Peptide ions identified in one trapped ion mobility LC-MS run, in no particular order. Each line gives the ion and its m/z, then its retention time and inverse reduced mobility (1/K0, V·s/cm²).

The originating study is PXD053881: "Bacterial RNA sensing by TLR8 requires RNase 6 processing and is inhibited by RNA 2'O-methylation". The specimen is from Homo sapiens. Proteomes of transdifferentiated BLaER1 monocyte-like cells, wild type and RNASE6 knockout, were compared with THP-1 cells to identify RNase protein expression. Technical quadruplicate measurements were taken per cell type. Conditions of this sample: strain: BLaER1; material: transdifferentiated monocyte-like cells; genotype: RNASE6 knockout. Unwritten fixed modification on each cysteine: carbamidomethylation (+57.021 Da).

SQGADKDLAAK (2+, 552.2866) RT 3.0 min; 1/K0 = 0.866
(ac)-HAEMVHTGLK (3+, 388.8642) RT 15.4 min; 1/K0 = 0.714
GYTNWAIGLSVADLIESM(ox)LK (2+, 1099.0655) RT 95.2 min; 1/K0 = 1.239
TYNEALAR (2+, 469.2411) RT 12.6 min; 1/K0 = 0.802
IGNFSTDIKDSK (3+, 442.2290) RT 25.5 min; 1/K0 = 0.741
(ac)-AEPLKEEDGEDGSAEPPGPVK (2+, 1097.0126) RT 42.5 min; 1/K0 = 1.176
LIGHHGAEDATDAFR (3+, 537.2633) RT 23.0 min; 1/K0 = 0.819
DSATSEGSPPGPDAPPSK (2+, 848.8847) RT 16.7 min; 1/K0 = 1.004
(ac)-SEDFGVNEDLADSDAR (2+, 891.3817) RT 57.6 min; 1/K0 = 1.082
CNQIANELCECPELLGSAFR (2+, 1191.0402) RT 80.5 min; 1/K0 = 1.260
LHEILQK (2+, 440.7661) RT 10.3 min; 1/K0 = 0.816
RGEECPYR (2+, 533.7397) RT 4.3 min; 1/K0 = 0.846
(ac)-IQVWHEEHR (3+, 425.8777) RT 34.1 min; 1/K0 = 0.716
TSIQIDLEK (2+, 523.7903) RT 42.3 min; 1/K0 = 0.843
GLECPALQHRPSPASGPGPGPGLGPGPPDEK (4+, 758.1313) RT 46.7 min; 1/K0 = 0.854
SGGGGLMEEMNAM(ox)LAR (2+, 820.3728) RT 64.7 min; 1/K0 = 1.050
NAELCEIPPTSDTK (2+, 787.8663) RT 36.5 min; 1/K0 = 1.015
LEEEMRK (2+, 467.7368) RT 6.3 min; 1/K0 = 0.800
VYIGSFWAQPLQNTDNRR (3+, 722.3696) RT 70.7 min; 1/K0 = 0.895
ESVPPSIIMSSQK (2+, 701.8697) RT 45.8 min; 1/K0 = 0.991
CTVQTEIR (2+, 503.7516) RT 13.2 min; 1/K0 = 0.850
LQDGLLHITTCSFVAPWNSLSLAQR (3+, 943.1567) RT 87.8 min; 1/K0 = 1.007
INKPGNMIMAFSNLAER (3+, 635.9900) RT 72.5 min; 1/K0 = 0.844
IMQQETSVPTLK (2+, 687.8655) RT 65.9 min; 1/K0 = 0.981
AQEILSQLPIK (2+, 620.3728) RT 65.1 min; 1/K0 = 0.960
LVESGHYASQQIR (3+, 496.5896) RT 15.5 min; 1/K0 = 0.776
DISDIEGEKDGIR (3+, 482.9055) RT 33.4 min; 1/K0 = 0.767
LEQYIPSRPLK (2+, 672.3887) RT 33.6 min; 1/K0 = 0.963